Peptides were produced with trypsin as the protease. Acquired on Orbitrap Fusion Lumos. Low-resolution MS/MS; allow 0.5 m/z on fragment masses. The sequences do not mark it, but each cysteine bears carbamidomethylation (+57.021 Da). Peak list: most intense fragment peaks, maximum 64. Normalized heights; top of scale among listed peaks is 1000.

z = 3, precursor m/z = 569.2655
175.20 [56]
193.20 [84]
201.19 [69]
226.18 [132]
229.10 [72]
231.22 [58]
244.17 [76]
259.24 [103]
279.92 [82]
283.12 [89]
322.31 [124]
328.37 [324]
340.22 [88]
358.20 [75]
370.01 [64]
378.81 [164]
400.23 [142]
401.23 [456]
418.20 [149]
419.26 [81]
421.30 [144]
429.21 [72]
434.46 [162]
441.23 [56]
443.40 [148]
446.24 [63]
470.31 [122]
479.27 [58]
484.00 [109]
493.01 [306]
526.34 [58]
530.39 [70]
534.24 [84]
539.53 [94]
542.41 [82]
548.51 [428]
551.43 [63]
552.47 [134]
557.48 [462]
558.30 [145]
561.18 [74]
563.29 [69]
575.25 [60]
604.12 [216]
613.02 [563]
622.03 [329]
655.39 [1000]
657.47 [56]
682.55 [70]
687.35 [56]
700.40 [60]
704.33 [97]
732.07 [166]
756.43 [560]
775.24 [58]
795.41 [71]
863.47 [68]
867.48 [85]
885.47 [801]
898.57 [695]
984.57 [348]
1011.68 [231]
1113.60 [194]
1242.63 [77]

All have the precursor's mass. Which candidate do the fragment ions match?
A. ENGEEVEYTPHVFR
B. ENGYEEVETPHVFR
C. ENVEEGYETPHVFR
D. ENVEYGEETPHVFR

B: ENGYEEVETPHVFR. Number of matched b and y ions: 11 for A, 19 for B, 14 for C and 14 for D.

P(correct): 0.99
Fragment matches: y1 = 175.20, b2-H2O = 226.18, b2 = 244.17, y4++ = 279.92, b3-H2O = 283.12, y2 = 322.31, y5++ = 328.37, y6++ = 378.81, y3 = 421.30, y7-H2O++ = 434.46, y7++ = 443.40, b4-H2O = 446.24, y8-H2O++ = 484.00, y8++ = 493.01, y9-H2O++ = 548.51, y9++ = 557.48, y4 = 558.30, precursor-H2O+++ = 563.29, y10-H2O++ = 613.02, y10++ = 622.03, y5 = 655.39, b6-H2O = 704.33, y12++ = 732.07, y6 = 756.43, y7-H2O = 867.48, y7 = 885.47, y8 = 984.57, y9 = 1113.60, y10 = 1242.63